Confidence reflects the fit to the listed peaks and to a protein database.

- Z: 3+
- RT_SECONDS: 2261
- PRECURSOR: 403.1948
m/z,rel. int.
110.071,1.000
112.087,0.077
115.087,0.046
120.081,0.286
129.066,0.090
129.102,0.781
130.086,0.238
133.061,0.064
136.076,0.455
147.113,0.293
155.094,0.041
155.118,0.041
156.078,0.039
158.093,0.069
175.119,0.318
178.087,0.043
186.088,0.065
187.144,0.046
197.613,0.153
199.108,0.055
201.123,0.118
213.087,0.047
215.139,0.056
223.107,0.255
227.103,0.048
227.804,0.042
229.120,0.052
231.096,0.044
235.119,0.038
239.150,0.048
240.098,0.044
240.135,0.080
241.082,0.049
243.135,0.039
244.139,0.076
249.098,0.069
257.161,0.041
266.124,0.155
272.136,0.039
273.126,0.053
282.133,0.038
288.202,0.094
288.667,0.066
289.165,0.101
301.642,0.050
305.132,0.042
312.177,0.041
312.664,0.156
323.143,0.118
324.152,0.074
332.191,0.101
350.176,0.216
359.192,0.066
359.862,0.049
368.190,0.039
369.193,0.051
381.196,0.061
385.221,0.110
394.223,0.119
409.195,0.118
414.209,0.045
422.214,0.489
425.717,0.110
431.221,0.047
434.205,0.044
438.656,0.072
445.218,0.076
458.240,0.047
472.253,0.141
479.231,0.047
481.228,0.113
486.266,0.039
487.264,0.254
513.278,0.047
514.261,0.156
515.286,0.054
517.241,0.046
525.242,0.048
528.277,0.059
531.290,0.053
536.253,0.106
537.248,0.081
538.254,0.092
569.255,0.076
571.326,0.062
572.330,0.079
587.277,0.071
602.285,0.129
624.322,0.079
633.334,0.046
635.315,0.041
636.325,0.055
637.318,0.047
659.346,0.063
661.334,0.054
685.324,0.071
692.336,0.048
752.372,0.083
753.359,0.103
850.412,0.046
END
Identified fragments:
110.071: immonium H
112.087: immonium R-NH3
158.093: y1-NH3
175.119: y1
201.123: a2
229.120: b2
244.139: y5^2+
266.124: int. HGA
312.664: y6^2+
425.717: y8^2+
481.228: y9-H2O^2+
487.264: y5
517.241: b10^2+
624.322: y6
753.359: y7
850.412: y8
Best hit: VEEPEHGASPR
Conf.: 0.99
Also possible: -
Calculated mass: 1206.5629 Da | Mass error: -0.3 ppm | Bonds covered: 6 of 10 | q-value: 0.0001 | Organism: Mus musculus | Measured neutral mass: 1206.563 Da

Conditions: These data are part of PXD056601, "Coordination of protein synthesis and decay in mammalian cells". The sample is from Mus musculus. The enzyme used for digestion was trypsin. How were the spectra acquired? On Orbitrap Exploris 480, using HCD.